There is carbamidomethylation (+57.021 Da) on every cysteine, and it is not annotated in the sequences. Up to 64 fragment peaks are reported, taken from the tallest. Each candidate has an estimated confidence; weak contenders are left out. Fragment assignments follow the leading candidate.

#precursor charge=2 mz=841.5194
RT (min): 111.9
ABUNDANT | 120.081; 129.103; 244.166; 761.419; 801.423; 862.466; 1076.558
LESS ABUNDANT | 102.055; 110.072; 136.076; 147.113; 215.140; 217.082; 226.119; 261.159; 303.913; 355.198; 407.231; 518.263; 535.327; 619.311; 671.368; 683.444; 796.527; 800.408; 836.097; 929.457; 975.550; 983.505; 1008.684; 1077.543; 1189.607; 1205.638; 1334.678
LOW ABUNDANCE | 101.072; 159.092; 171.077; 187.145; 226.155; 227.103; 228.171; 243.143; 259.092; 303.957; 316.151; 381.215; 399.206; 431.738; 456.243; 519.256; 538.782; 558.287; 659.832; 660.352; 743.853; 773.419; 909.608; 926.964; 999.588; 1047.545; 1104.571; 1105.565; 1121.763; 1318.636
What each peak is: [(129.103, "y1-H2O"), (147.113, "y1"), (228.171, "b2"), (243.143, "y2-H2O"), (261.159, "y2"), (683.444, "y6"), (773.419, "b7"), (796.527, "y7"), (909.608, "y8"), (999.588, "b9"), (1008.684, "y9"), (1121.763, "y10")]
Peptide call: VKDSMLVLLPVLLNK
Conf.: strong, 90%
Calculated mass: 1681.0212 Da
Share of listed intensity explained: 17%
From protein: Syntaxin-binding protein 3 (Stxbp3, Q60770)
Protein positions: 383-397
Precursor neutral mass: 1681.024 Da
Residues whose order the peaks leave open: V1-K2, D3-M5, P10-L13

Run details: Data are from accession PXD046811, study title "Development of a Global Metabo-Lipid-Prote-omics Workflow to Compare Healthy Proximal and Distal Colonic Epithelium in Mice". Species of origin: Mus musculus. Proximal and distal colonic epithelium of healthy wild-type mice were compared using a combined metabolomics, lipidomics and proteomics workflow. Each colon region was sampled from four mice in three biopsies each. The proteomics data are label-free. Sample details: genotype: wild type; health: healthy. The proteins had been digested by trypsin. Tandem mass spectra were obtained on Q Exactive HF-X by means of HCD fragmentation.